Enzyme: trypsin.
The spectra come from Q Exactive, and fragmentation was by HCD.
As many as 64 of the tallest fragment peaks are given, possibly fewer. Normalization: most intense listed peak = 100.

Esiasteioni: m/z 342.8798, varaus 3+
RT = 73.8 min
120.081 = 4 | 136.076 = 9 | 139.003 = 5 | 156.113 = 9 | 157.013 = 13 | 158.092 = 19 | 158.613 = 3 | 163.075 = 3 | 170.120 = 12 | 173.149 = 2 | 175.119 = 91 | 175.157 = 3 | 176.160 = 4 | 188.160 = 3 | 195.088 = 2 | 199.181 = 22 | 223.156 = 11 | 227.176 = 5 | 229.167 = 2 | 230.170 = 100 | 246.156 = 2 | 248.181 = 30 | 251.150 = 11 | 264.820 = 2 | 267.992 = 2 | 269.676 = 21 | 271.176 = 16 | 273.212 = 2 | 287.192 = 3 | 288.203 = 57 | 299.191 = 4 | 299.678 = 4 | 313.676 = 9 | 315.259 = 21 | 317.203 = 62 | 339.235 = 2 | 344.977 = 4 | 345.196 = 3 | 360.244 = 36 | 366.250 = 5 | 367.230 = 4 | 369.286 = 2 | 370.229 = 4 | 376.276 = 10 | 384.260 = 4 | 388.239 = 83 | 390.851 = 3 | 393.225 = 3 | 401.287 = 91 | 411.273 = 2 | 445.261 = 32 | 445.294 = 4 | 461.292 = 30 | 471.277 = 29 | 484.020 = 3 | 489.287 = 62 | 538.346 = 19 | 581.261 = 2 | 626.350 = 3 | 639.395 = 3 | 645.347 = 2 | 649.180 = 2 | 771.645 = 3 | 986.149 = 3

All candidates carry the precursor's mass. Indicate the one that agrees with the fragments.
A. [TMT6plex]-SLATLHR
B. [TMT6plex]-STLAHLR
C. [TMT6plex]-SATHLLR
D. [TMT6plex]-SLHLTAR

The answer is C. Count of matched b and y ions: 2 for A, 3 for B, 11 for C and 3 for D.

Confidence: near certain
Peaks accounted for:
  158.09 y1-NH3
  175.12 y1
  199.18 internal LL-CO
  223.16 internal HL-CO
  227.18 internal LL
  230.17 intact tag
  251.15 internal HL
  269.68 y4++
  271.18 y2-NH3
  288.20 y2
  313.68 b4++
  317.20 b1
  360.24 a2
  370.23 b2-H2O
  384.26 y3-NH3
  388.24 b2
  401.29 y3
  461.29 a3
  471.28 b3-H2O
  489.29 b3
  538.35 y4
  626.35 b4
  639.40 y5